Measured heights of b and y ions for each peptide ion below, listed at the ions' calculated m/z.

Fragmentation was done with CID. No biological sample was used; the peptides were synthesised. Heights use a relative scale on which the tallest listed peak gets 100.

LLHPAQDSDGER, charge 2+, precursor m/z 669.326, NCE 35
227.1754 : 1 <b2>
304.1616 : 1 <y2>
361.1830 : 11 <y3>
364.2343 : 34 <b3>
388.2085 : 1 <b7^2+>
431.7245 : 1 <b8^2+>
461.2871 : 1 <b4>
476.2100 : 1 <y4>
487.7123 : 6 <y9^2+>
489.2380 : 1 <b9^2+>
532.3242 : 1 <b5>
556.2418 : 66 <y10^2+>
563.2420 : 8 <y5>
582.2700 : 1 <b11^2+>
612.7838 : 3 <y11^2+>
660.3828 : 7 <b6>
678.2689 : 2 <y6>
775.4097 : 6 <b7>
806.3275 : 3 <y7>
862.4418 : 1 <b8>
877.3646 : 9 <y8>
974.4174 : 100 <y9>
977.4687 : 10 <b9>
1034.4901 : 1 <b10>
1111.4763 : 3 <y10>
1163.5327 : 2 <b11>

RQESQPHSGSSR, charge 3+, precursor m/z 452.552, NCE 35
175.0951 : 3 <y3^2+>
175.1190 : 3 <y1>
251.1244 : 2 <b4^2+>
315.1537 : 1 <b5^2+>
315.6513 : 9 <y6^2+>
349.1830 : 3 <y3>
364.1777 : 39 <y7^2+>
406.2045 : 35 <y4>
414.2096 : 42 <b3>
432.2096 : 52 <b7^2+>
471.7230 : 12 <y9^2+>
475.7256 : 28 <b8^2+>
493.2365 : 100 <y5>
501.2416 : 11 <b4>
504.2363 : 6 <b9^2+>
547.7523 : 1 <b10^2+>
600.2736 : 6 <y11^2+>
629.3002 : 80 <b5>
630.2954 : 41 <y6>
726.3529 : 2 <b6>
727.3482 : 16 <y7>
863.4119 : 2 <b7>

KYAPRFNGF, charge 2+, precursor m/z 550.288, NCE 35
166.0863 : 1 <y1>
223.1077 : 1 <y2>
292.1656 : 8 <b2>
337.1506 : 1 <y3>
363.2027 : 9 <b3>
369.1901 : 2 <y6^2+>
382.2161 : 1 <b6^2+>
404.7086 : 1 <y7^2+>
439.2376 : 4 <b7^2+>
460.2554 : 1 <b4>
467.7483 : 7 <b8^2+>
484.2191 : 1 <y4>
486.2403 : 2 <y8^2+>
616.3566 : 2 <b5>
640.3202 : 2 <y5>
737.3729 : 57 <y6>
763.4250 : 2 <b6>
808.4100 : 84 <y7>
877.4679 : 1 <b7>
934.4894 : 1 <b8>
971.4734 : 100 <y8>

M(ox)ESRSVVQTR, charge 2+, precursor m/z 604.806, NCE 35
175.1190 : 8 <y1>
276.1666 : 24 <y2>
277.0853 : 4 <b2>
304.1288 : 4 <b5^2+>
345.2007 : 7 <y6^2+>
353.6631 : 3 <b6^2+>
364.1173 : 1 <b3>
403.1973 : 7 <b7^2+>
404.2252 : 99 <y3>
423.2512 : 5 <y7^2+>
466.7672 : 21 <y8^2+>
467.2266 : 18 <b8^2+>
503.2936 : 12 <y4>
520.2184 : 13 <b4>
531.2885 : 28 <y9^2+>
607.2504 : 1 <b5>
689.3940 : 19 <y6>
706.3188 : 17 <b6>
805.3873 : 100 <b7>
845.4952 : 1 <y7>
932.5272 : 13 <y8>
933.4459 : 17 <b8>
1034.4935 : 28 <b9>
1061.5698 : 30 <y9>

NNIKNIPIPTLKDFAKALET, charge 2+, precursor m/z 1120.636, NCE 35
342.1772 : 3 <b3>
362.1922 : 1 <y3>
433.2293 : 1 <y4>
470.2722 : 2 <b4>
561.3243 : 5 <y5>
568.3215 : 1 <y10^2+>
584.3151 : 6 <b5>
632.3614 : 2 <y6>
667.3718 : 1 <y12^2+>
697.3992 : 19 <b6>
779.4298 : 10 <y7>
794.4519 : 3 <b7>
804.9590 : 1 <b14^2+>
828.9822 : 1 <y15^2+>
840.4776 : 2 <b15^2+>
886.0037 : 2 <y16^2+>
894.4567 : 4 <y8>
904.5251 : 19 <b16^2+>
907.5359 : 19 <b8>
940.0436 : 14 <b17^2+>
950.0511 : 8 <y17^2+>
996.5857 : 44 <b18^2+>
1004.5887 : 4 <b9>
1006.5931 : 8 <y18^2+>
1022.5517 : 6 <y9>
1061.1069 : 100 <b19^2+>
1063.6146 : 5 <y19^2+>
1105.6365 : 4 <b10>
1135.6357 : 1 <y10>
1218.7205 : 5 <b11>
1236.6835 : 1 <y11>
1333.7362 : 32 <y12>
1346.8154 : 5 <b12>
1446.8203 : 1 <y13>
1461.8424 : 17 <b13>
1543.8730 : 61 <y14>
1608.9108 : 2 <b14>
1656.9570 : 8 <y15>
1679.9479 : 5 <b15>
1771.0000 : 8 <y16>
1808.0428 : 1 <b16>
1899.0950 : 2 <y17>

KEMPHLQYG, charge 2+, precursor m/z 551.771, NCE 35
239.1026 : 29 <y2>
258.1448 : 8 <b2>
312.1521 : 4 <b5^2+>
367.1612 : 15 <y3>
368.6942 : 7 <b6^2+>
389.1853 : 50 <b3>
432.7234 : 84 <b7^2+>
480.2453 : 12 <y4>
486.2381 : 4 <b4>
514.2551 : 88 <b8^2+>
617.3042 : 13 <y5>
623.2970 : 40 <b5>
714.3569 : 100 <y6>
736.3810 : 66 <b6>
845.3975 : 25 <y7>
864.4396 : 60 <b7>
974.4400 : 30 <y8>
1027.5029 : 1 <b8>

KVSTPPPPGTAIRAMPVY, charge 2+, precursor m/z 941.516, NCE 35
281.1496 : 1 <y2>
315.2027 : 1 <b3>
378.2024 : 4 <y3>
416.2504 : 3 <b4>
431.2451 : 1 <b9^2+>
509.2428 : 1 <y4>
511.2786 : 1 <y9^2+>
513.3031 : 1 <b5>
517.2875 : 1 <b11^2+>
580.2800 : 1 <y5>
588.3157 : 2 <y11^2+>
610.3559 : 1 <b6>
636.8421 : 36 <y12^2+>
651.8801 : 1 <b13^2+>
685.3685 : 11 <y13^2+>
687.3986 : 1 <b14^2+>
707.4086 : 1 <b7>
733.8948 : 100 <y14^2+>
736.3810 : 3 <y6>
752.9189 : 12 <b15^2+>
784.4187 : 2 <y15^2+>
801.4453 : 2 <b16^2+>
804.4614 : 1 <b8>
827.9347 : 1 <y16^2+>
849.4651 : 1 <y7>
850.9794 : 18 <b17^2+>
861.4828 : 1 <b9>
877.4689 : 4 <y17^2+>
920.5023 : 3 <y8>
962.5306 : 1 <b10>
1021.5499 : 1 <y9>
1033.5676 : 1 <b11>
1078.5714 : 2 <y10>
1146.6517 : 1 <b12>
1175.6241 : 9 <y11>
1272.6769 : 14 <y12>
1302.7528 : 1 <b13>
1369.7296 : 26 <y13>
1373.7899 : 1 <b14>
1466.7825 : 56 <y14>
1504.8304 : 6 <b15>
1567.8301 : 3 <y15>
1654.8622 : 5 <y16>
1753.9305 : 1 <y17>

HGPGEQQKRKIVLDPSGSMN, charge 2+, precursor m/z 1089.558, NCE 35
349.1619 : 1 <b4>
408.1548 : 1 <y4>
478.2045 : 2 <b5>
592.2396 : 54 <y6>
606.2631 : 1 <b6>
679.8862 : 1 <b12^2+>
707.2665 : 3 <y7>
734.3217 : 1 <b7>
736.4282 : 1 <b13^2+>
793.9417 : 23 <b14^2+>
820.3505 : 1 <y8>
842.4681 : 3 <b15^2+>
862.4166 : 1 <b8>
885.9841 : 2 <b16^2+>
914.4948 : 1 <b17^2+>
919.4189 : 2 <y9>
958.0109 : 3 <b18^2+>
992.5176 : 10 <y18^2+>
1018.5177 : 3 <b9>
1021.0284 : 11 <y19^2+>
1023.5311 : 18 <b19^2+>
1032.5031 : 4 <y10>
1146.6127 : 3 <b10>
1259.6968 : 4 <b11>
1316.6991 : 2 <y12>
1358.7651 : 5 <b12>
1444.7941 : 1 <y13>
1471.8492 : 7 <b13>
1586.8761 : 100 <b14>
1683.9290 : 2 <b15>
1700.9113 : 1 <y15>

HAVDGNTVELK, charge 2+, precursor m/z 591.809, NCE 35
209.1033 : 48 <b2>
240.6137 : 1 <b5^2+>
260.1969 : 19 <y2>
295.1814 : 1 <y5^2+>
308.1717 : 9 <b3>
348.1590 : 2 <b7^2+>
389.2395 : 12 <y3>
397.6932 : 4 <b8^2+>
423.1987 : 21 <b4>
438.2271 : 1 <y8^2+>
462.2145 : 3 <b9^2+>
480.2201 : 1 <b5>
488.3079 : 2 <y4>
523.2798 : 1 <y10^2+>
594.2631 : 1 <b6>
695.3107 : 7 <b7>
703.3985 : 1 <y6>
760.4199 : 32 <y7>
794.3792 : 9 <b8>
875.4469 : 47 <y8>
923.4218 : 43 <b9>
974.5153 : 100 <y9>
1036.5059 : 18 <b10>
1045.5524 : 37 <y10>

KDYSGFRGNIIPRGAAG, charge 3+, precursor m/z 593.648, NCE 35
204.0999 : 1 <b3^2+>
216.1217 : 1 <y5^2+>
218.1135 : 1 <y3>
244.1292 : 1 <b2>
264.6481 : 1 <y6^2+>
275.1350 : 1 <y4>
276.1266 : 1 <b5^2+>
321.1901 : 1 <y7^2+>
407.1925 : 1 <b3>
427.7114 : 1 <b7^2+>
431.2361 : 1 <y5>
456.2221 : 1 <b8^2+>
463.2643 : 1 <y10^2+>
494.2245 : 1 <b4>
513.2436 : 1 <b9^2+>
528.2889 : 9 <y6>
541.3149 : 1 <y11^2+>
551.2460 : 1 <b5>
569.7856 : 1 <b10^2+>
614.8491 : 2 <y12^2+>
626.3276 : 3 <b11^2+>
641.3729 : 2 <y7>
643.3598 : 10 <y13^2+>
686.8759 : 19 <y14^2+>
698.3144 : 1 <b6>
752.9046 : 1 <b13^2+>
754.4570 : 1 <y8>
768.4075 : 53 <y15^2+>
781.4153 : 1 <b14^2+>
816.9339 : 4 <b15^2+>
825.9210 : 100 <y16^2+>
852.4525 : 1 <b16^2+>
854.4155 : 1 <b7>
868.4999 : 1 <y9>
911.4370 : 1 <b8>
925.5214 : 1 <y10>
1025.4799 : 1 <b9>
1138.5640 : 1 <b10>
1251.6481 : 1 <b11>